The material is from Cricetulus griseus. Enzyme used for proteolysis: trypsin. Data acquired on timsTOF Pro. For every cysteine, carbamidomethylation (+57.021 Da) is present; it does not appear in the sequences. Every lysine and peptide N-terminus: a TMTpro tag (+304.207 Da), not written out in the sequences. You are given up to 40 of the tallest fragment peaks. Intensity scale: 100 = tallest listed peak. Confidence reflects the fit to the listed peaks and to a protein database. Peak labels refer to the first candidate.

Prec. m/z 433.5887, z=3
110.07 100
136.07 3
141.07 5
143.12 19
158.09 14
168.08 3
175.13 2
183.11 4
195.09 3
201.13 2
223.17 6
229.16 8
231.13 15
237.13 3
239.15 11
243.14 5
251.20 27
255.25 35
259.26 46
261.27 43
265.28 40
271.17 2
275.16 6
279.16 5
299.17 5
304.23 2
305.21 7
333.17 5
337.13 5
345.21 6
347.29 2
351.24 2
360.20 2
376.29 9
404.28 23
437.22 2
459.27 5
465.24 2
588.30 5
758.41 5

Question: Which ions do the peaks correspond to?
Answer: 360.20 is y3+ +QGR | 459.27 is y4+ +V | 588.30 is y5+ +E | 758.41 is y7+ +GL | 404.28 is b1+ +V | 271.17 is b2++ +H | 158.09 is y1-NH3+ | 376.29 is a1+ | 437.22 is int HGLE | 110.07 is Imm-H | 305.21 is intact tag

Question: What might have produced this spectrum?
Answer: VHGLEVQGR
Chance of being right: 0.99